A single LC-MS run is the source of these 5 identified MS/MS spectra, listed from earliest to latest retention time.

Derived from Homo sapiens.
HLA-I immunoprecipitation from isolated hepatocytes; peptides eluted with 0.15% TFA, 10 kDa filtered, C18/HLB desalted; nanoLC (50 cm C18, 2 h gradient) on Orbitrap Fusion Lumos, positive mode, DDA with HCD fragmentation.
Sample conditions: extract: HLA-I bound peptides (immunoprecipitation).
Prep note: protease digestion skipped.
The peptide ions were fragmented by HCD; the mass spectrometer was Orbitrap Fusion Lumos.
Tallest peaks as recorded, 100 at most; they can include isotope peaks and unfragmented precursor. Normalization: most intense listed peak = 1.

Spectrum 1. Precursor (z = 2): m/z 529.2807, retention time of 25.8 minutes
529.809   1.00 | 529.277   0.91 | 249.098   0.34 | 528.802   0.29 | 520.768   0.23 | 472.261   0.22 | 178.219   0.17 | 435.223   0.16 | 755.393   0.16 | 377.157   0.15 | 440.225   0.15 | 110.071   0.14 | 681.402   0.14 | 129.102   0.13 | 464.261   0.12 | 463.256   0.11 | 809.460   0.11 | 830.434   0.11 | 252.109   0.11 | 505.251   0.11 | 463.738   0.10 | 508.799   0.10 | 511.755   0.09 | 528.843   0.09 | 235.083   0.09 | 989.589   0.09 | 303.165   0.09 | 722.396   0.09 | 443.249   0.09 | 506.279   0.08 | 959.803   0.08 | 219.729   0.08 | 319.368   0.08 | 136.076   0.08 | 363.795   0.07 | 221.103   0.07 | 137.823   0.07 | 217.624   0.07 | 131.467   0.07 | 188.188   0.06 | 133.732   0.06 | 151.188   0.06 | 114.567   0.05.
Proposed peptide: (-17.03)-QHQKIHNGI
Reliability: confident
PTMs: cyclisation to pyroglutamate on the N-terminus | Explained intensity: 44% | Order not shown by the fragments: Q1-H2
Peak identities:
303.165 → y3 +NGI
440.225 → y4 +H
681.402 → y6 +KI
809.460 → y7 +Q
249.098 → b2 +(-17.03)-QH
377.157 → b3 +Q
505.251 → b4 +K
755.393 → b6 +IH
435.223 → b7^2+ +N
463.738 → b8^2+ +G
221.103 → a2
520.768 → p-NH3^2+
529.277 → p^2+
252.109 → internal HN
110.071 → H immonium

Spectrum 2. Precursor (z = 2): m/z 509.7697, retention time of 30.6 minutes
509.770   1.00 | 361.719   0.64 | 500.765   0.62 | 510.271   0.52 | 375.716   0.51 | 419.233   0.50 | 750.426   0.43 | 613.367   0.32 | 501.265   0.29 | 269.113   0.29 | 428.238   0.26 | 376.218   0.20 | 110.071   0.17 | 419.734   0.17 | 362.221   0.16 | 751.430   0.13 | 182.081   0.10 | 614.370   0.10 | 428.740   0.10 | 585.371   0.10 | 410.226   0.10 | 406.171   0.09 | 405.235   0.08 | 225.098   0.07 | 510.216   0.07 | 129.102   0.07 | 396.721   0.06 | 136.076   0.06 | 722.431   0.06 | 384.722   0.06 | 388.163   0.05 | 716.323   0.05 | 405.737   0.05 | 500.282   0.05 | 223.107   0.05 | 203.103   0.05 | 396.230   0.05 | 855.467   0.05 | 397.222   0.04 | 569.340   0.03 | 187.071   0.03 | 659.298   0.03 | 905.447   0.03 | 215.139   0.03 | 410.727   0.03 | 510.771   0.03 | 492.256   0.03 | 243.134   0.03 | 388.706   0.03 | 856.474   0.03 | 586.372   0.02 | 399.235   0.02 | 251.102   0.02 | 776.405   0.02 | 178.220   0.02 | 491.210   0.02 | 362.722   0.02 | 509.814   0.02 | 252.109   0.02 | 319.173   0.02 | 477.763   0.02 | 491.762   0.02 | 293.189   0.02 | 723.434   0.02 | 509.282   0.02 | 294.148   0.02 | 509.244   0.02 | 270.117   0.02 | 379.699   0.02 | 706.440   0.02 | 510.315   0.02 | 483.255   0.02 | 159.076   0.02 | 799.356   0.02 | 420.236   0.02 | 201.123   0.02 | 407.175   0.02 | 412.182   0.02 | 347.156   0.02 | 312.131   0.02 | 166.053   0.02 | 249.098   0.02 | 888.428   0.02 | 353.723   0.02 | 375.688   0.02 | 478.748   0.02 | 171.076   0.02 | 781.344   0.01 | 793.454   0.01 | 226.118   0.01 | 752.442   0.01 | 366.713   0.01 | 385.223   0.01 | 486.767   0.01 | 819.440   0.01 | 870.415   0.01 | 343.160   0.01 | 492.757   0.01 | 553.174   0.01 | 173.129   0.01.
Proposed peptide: LERTIHSY
Reliability: confident
PTMs: none | Explained intensity: 71% | Order not shown by the fragments: none
Peak identities:
182.081 → y1 +Y
269.113 → y2 +S
406.171 → y3 +H
776.405 → y6 +RTI
388.706 → y6^2+
905.447 → y7 +E
243.134 → b2 +LE
399.235 → b3 +R
500.282 → b4 +T
613.367 → b5 +I
750.426 → b6 +H
375.716 → b6^2+
419.233 → b7^2+ +S
251.102 → y2-H2O
388.163 → y3-H2O
379.699 → y6-H2O^2+
888.428 → y7-NH3
483.255 → b4-NH3
366.713 → b6-H2O^2+
819.440 → b7-H2O
410.226 → b7-H2O^2+
215.139 → a2
585.371 → a5
722.431 → a6
500.765 → p-H2O^2+
509.770 → p^2+
225.098 → internal HS
110.071 → H immonium
136.076 → Y immonium
270.117 → y2 isotope
376.218 → b6^2+ isotope
407.175 → y3 isotope
410.727 → b7-H2O^2+ isotope
419.734 → b7^2+ isotope
420.236 → b7^2+ 2nd isotope
501.265 → p-H2O^2+ isotope
510.271 → p^2+ isotope
510.771 → p^2+ 2nd isotope
586.372 → a5 isotope
614.370 → b5 isotope
723.434 → a6 isotope
751.430 → b6 isotope

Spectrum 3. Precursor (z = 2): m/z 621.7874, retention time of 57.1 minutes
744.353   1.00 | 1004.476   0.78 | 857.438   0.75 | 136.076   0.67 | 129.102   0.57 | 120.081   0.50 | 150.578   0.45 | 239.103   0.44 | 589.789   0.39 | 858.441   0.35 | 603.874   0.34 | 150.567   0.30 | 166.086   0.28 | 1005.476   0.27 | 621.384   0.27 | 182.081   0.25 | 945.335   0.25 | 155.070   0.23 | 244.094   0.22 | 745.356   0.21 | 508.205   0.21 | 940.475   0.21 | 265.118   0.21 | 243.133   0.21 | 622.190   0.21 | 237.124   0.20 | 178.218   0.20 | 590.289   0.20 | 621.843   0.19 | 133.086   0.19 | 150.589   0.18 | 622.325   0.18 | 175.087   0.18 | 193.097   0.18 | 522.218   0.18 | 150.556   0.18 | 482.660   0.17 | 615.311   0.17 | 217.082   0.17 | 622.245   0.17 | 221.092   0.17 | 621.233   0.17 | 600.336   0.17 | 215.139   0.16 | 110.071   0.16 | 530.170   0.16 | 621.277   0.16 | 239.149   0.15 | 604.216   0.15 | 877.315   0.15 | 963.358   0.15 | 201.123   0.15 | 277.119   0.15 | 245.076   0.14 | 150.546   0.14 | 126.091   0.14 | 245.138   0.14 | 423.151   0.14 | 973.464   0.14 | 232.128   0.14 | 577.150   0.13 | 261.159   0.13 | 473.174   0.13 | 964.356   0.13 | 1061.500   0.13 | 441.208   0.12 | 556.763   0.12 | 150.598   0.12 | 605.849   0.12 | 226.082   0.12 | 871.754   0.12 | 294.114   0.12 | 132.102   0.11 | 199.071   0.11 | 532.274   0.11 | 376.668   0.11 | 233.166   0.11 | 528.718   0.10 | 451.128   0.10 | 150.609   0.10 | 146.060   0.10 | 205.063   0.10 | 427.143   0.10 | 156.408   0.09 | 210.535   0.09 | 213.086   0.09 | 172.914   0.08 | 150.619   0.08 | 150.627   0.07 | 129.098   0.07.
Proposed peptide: DERITELM(+15.99)GY
Reliability: confident
PTMs: oxidation on M8 | Explained intensity: 34% | Order not shown by the fragments: D1-E2, R3-T5
Peak identities:
182.081 → y1 +Y
239.103 → y2 +G
245.076 → b2 +DE
615.311 → b5 +RIT
744.353 → b6 +E
857.438 → b7 +L
1004.476 → b8 +M(+15.99)
1061.500 → b9 +G
221.092 → y2-H2O
940.475 → b8-CH4SO
217.082 → a2
589.789 → p-CH4SO^2+
136.076 → Y immonium
590.289 → p-CH4SO^2+ isotope
745.356 → b6 isotope
858.441 → b7 isotope
1005.476 → b8 isotope

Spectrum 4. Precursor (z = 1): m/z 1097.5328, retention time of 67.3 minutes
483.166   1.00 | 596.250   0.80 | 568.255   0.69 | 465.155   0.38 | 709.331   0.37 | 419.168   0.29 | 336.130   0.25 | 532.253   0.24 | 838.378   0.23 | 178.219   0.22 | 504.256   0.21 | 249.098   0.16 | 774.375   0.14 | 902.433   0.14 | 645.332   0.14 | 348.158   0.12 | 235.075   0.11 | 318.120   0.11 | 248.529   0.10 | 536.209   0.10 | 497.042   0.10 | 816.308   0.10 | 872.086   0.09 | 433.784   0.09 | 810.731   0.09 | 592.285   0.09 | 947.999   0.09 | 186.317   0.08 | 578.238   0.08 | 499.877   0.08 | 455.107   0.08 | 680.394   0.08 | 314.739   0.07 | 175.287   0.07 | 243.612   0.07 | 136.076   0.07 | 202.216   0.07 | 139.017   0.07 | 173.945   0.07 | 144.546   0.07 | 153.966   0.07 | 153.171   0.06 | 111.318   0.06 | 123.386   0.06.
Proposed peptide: (-17.03)-QHSM(+15.99)ILEQI
Reliability: confident
PTMs: cyclisation to pyroglutamate on the N-terminus and oxidation on M4 | Explained intensity: 67% | Order not shown by the fragments: Q1-H2, Q8-I9
Peak identities:
249.098 → b2 +(-17.03)-QH
336.130 → b3 +S
483.166 → b4 +M(+15.99)
596.250 → b5 +I
709.331 → b6 +L
838.378 → b7 +E
419.168 → b4-CH4SO
465.155 → b4-H2O
532.253 → b5-CH4SO
578.238 → b5-H2O
645.332 → b6-CH4SO
774.375 → b7-CH4SO
902.433 → b8-CH4SO
568.255 → a5
235.075 → internal SM(+15.99)
348.158 → internal SM(+15.99)I

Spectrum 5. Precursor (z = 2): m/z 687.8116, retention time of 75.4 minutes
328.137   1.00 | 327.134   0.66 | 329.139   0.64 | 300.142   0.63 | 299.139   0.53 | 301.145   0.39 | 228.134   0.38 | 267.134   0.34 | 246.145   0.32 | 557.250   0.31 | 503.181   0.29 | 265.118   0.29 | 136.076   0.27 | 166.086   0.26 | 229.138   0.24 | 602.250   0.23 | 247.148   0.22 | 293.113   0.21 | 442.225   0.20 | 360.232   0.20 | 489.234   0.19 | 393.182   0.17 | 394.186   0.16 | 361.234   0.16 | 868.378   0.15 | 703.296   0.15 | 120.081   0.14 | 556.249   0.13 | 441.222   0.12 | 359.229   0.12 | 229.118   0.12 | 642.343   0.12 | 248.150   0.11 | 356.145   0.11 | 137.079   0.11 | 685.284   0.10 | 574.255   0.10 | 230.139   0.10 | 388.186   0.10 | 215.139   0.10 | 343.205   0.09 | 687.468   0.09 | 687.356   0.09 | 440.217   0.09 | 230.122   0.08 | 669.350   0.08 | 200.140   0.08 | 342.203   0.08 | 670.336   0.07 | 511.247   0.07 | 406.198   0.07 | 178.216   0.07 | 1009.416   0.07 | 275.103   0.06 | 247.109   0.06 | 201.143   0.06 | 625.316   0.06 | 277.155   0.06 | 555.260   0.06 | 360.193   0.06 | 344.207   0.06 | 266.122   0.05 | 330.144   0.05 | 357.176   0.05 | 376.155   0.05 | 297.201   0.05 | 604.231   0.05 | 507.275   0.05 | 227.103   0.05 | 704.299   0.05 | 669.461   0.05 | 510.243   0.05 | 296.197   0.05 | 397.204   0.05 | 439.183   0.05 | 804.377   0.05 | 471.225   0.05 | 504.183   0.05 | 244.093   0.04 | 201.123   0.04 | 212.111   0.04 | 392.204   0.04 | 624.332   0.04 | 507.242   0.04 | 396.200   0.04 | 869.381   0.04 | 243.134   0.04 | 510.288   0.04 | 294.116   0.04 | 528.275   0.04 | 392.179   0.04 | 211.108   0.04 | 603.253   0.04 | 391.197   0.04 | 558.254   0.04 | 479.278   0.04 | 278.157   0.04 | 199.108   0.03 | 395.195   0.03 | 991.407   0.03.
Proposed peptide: EYLTPEEM(+15.99)VTF
Reliability: confident
PTMs: oxidation on M8 | Explained intensity: 25% | Order not shown by the fragments: E1-Y2, P5-M8
Peak identities:
166.086 → y1 +F
267.134 → y2 +T
868.378 → y7
293.113 → b2 +EY
406.198 → b3 +L
507.242 → b4 +T
1009.416 → b8
804.377 → y7-CH4SO
275.103 → b2-H2O
388.186 → b3-H2O
489.234 → b4-H2O
991.407 → b8-H2O
265.118 → a2
356.145 → internal PEE
376.155 → internal EM(+15.99)V
503.181 → internal PEEM(+15.99)
602.250 → internal PEEM(+15.99)V
703.296 → internal PEEM(+15.99)VT
120.081 → F immonium
136.076 → Y immonium
266.122 → a2 isotope
294.116 → b2 isotope
504.183 → internal PEEM(+15.99) isotope
603.253 → internal PEEM(+15.99)V isotope
704.299 → internal PEEM(+15.99)VT isotope
869.381 → y7 isotope